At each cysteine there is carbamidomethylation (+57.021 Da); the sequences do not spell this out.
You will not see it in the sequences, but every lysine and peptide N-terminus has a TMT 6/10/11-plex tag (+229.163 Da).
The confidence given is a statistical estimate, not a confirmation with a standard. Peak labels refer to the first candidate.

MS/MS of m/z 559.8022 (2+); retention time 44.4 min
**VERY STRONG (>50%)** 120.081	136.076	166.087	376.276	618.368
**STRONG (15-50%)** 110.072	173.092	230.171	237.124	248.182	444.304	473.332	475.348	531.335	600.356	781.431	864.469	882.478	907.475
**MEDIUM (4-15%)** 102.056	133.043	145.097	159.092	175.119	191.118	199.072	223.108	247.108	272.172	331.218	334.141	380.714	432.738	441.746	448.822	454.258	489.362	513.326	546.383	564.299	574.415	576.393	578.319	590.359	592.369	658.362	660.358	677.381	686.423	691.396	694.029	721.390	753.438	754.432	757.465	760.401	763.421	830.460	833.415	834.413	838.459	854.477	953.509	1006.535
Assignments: y1 +F = 166.087; y2 +A = 237.124; b1 +T = 331.218; b2 +I = 444.304; b3 +S = 531.335; b4 +S = 618.368; b5 +Y = 781.431; b6 +T = 882.478; b7 +A = 953.509; b3-H2O = 513.326; b4-H2O = 600.356; b5-H2O = 763.421; b6-H2O = 864.469; a5 = 753.438; int(TA-CO) = 145.097; int(TA) = 173.092; Imm-F = 120.081; Imm-Y = 136.076; intact tag = 230.171
Sequence: TISSYTAF (0.99)
Modifications: only the fixed ones | Matched intensity: 59% | Cleavages seen: 7 of 7 | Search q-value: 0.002 | From protein: Pre-mRNA-processing-splicing factor 8 (Prpf8, G3V6H2) | Protein's organism: Rattus norvegicus | Observed mass: 1117.590 Da | Specificity: one end was not made by the enzyme

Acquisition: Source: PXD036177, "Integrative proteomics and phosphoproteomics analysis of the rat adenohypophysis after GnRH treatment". Species of origin: Rattus norvegicus. Sample details: material: adenohypophysis; multiplexed conditions: negative control and GnRH (gonadorelin) treated. Proteins were subjected to digestion with trypsin. Instrument = Q Exactive HF; fragmentation = HCD.